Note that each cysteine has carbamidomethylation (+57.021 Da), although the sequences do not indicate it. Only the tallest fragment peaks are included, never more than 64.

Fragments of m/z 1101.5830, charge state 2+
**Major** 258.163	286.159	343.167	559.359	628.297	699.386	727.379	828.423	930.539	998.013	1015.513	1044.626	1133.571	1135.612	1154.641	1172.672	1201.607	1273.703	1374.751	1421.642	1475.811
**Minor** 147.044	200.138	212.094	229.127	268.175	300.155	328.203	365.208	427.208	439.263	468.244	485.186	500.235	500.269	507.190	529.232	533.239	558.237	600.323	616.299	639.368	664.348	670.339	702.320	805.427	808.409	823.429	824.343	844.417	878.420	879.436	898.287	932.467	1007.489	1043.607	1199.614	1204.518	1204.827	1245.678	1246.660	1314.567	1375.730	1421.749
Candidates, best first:
1. VWVDQVTTTEIGSNIWLLK (high)
Modifications: none
Molecular formula: C102H160N24O30
Error: -9.9 ppm
Explained intensity: 40%
Backbone bonds with an ion: 9 of 18
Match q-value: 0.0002
Measured neutral mass: 2201.151 Da
Labelled peaks:
258.163	a2
286.159	b2
300.155	internal EIG
559.359	y4
628.297	b5
699.386	a6
727.379	b6
828.423	b7
930.539	y8
1043.607	y9
1154.641	y10-H2O
1172.672	y10
1273.703	y11
1374.751	y12
1475.811	y13

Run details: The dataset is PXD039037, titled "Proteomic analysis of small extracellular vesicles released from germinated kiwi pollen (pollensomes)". organism=Actinidia chinensis. enzyme=trypsin. The instrument was TripleTOF 6600.